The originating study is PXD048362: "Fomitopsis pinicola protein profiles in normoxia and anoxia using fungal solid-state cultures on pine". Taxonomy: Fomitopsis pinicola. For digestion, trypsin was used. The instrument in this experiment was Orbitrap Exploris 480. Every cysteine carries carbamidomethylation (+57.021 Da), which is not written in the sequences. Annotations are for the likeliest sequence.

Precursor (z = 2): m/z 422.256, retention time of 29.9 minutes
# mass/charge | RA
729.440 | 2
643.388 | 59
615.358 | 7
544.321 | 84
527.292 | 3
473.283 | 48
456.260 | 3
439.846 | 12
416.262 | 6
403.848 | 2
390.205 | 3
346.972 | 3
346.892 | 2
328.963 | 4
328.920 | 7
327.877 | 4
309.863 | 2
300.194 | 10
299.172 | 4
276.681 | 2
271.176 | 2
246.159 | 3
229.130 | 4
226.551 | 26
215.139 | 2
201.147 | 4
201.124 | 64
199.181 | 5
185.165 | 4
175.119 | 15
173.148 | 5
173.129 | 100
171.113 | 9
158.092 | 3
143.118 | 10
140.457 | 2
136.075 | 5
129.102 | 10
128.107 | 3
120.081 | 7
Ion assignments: 143.118 (internal-VA-CO) | 158.092 (y1-NH3) | 171.113 (internal-VA) | 173.129 (a2) | 175.119 (y1) | 201.124 (b2) | 229.130 (y2-NH3) | 246.159 (y2) | 299.172 (internal-AGGL) | 300.194 (b3) | 416.262 (y4) | 456.260 (y5-NH3) | 473.283 (y5) | 527.292 (y6-NH3) | 544.321 (y6) | 643.388 (y7)
Putative peptide: SLVAGGLAR (almost certain, 99%)
Modifications: none
Bonds covered: 6 of 8
Protein: S-adenosylmethionine synthase (FOMPIDRAFT_1025924, S8DPI6)
Residues: 302-310
Measured neutral mass: 842.497 Da
Residues the ladder does not order: S1-L2, G6-L7